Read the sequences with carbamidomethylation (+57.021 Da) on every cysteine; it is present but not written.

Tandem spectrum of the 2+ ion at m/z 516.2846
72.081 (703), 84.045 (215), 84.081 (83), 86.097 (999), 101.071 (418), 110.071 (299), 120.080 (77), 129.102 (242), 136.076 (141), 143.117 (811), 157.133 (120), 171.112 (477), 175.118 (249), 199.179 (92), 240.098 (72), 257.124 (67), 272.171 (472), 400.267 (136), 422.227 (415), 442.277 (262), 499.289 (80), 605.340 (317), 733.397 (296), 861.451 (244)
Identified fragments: [(72.08, "imm(V)"), (84.05, "imm(Q-NH3)"), (86.10, "imm(L/I)"), (101.07, "imm(Q)"), (136.08, "imm(Y)"), (143.12, "a2"), (171.11, "b2"), (175.12, "y1"), (257.12, "internal QQ"), (272.17, "y2"), (442.28, "y4"), (605.34, "y5"), (733.40, "y6"), (861.45, "y7")]
Plausible peptides:
1) AVQQYGIPR, 0.99
Modifications: none; Calculated mass: 1030.5560 Da; Explained intensity: 78%; Bond coverage: 6 of 8; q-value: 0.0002; Protein's organism: Pseudomonas putida

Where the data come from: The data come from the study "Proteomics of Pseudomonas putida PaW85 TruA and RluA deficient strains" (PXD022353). Species sampled: Pseudomonas putida KT2440. Sample details: strain: PaW85 (KT2440 isogenic); material: whole cells; genotype: rluA deletion; medium: M9 glucose + casamino acids; time: mid-log phase. Protease for the digest: trypsin. Instrument = LTQ Orbitrap XL.